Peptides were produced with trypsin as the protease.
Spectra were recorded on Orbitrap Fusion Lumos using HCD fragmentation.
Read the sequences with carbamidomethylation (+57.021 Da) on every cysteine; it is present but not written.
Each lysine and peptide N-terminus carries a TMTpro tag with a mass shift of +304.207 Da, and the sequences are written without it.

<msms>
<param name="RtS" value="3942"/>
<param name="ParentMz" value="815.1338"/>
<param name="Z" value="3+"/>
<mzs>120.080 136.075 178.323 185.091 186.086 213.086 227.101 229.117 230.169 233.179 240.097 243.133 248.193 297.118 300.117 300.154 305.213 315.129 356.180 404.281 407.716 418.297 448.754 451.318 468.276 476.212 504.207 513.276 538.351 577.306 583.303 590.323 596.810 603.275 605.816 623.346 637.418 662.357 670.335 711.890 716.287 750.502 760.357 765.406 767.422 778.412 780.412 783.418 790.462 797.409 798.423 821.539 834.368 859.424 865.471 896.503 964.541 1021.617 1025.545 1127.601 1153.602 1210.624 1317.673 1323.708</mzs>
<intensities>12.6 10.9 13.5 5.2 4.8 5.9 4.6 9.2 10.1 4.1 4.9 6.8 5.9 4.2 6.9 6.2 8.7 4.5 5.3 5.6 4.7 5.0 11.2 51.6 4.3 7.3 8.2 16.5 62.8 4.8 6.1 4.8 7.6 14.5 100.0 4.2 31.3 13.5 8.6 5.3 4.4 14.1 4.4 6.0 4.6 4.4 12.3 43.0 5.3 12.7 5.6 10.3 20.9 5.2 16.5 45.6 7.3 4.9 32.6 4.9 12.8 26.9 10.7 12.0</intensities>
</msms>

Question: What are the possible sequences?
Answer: YDSLLEQGLVEAALVSK [99%]

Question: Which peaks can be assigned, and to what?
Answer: 136.08 is immonium Y; 186.09 is int QG; 229.12 is int VE; 243.13 is int LE; 297.12 is int EQG-H2O; 300.15 is int VEA; 305.21 is cleaved tag; 315.13 is int EQG; 451.32 is y1; 468.28 is b1; 538.35 is y2; 583.30 is b2; 637.42 is y3; 670.34 is b3; 750.50 is y4; 765.41 is b4-H2O; 783.42 is b4; 821.54 is y5; 896.50 is b5; 1021.62 is y7; 1025.55 is b6; 1153.60 is b7; 1210.62 is b8; 1323.71 is b9

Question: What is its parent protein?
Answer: Histone-lysine N-methyltransferase NSD2 (NSD2, O96028), residues 175 to 191.